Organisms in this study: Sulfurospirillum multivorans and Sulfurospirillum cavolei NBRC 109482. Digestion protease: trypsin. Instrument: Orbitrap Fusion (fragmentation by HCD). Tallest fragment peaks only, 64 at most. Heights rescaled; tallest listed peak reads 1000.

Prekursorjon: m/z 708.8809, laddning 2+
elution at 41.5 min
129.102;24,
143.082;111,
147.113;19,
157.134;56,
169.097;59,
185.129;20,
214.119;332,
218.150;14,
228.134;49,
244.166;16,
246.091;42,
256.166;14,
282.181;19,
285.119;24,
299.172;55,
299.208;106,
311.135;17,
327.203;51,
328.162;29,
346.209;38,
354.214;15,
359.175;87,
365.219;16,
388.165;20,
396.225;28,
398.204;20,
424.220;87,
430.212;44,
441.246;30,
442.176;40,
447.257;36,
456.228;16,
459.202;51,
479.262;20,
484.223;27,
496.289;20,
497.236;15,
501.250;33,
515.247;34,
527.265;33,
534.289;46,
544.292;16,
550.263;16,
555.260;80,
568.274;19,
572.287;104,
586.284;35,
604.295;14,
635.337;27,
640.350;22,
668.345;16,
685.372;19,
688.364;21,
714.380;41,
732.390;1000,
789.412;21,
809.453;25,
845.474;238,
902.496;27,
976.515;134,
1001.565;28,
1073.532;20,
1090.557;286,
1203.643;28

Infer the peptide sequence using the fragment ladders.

The neutral mass is 1415.747 Da for the 2+ precursor at m/z 708.8809.

For the y series, read from the C-terminus and start from water plus a proton (19.018):
y1 147.113: +128.095 = K
y2 218.150: +71.037 = A
y? 346.209: +128.059 = a gap, perhaps Q, or A + G
y? 447.257: +101.048 = T
y? 534.289: +87.032 = S
y? 635.337: +101.048 = T
y? 732.390: +97.053 = P
y? 845.474: +113.084 = L/I
y? 976.515: +131.041 = M
y? 1090.557: +114.042 = N
y? 1203.643: +113.086 = L/I
Step from the final y ion to the whole peptide (MH+): 213.11 = a gap, perhaps G + R, or N + V

The b series goes from the N-terminus, and its starting value is a proton (1.007):
b2 143.082: +142.075 = a gap consistent with A + A
b3 214.119: +71.037 = A
b4 327.203: +113.084 = L/I
b5 441.246: +114.043 = N
b6 572.287: +131.041 = M
b7 685.372: +113.085 = L/I

Result: [gap 142.075]ALNMLPTST[gap 128.059]AK, incomplete where a mass is shown. L is written for L/I.

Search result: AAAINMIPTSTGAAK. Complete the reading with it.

AA weighs 142.074, for the gap of 142.075.
GA weighs 128.059, for the gap of 128.059.
Total: 1415.744 Da calculated, 1415.747 Da from the precursor.

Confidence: secure
Fragment assignments: y8 732.39, b3 214.12, y11 1090.56, y9 845.47, y10 976.52, b2 143.08, a4 299.21, b6 572.29, b5-NH3 424.22, int(INM) 359.18, b6-NH3 555.26, int(AI-CO) 157.13, int(AIN) 299.17, b4 327.20, int(IN) 228.13, y6 534.29, int(AINM) 430.21, int(NM) 246.09, y8-H2O 714.38, y4 346.21, y5 447.26, int(PTSTGA) 515.25, b5 441.25, y12 1203.64, y7 635.34, y1-H2O 129.10, y11-NH3 1073.53, int(AI) 185.13, b7 685.37, y1 147.11, int(NMIP) 456.23, a6 544.29, b7-NH3 668.35, y2 218.15, int(AAI) 256.17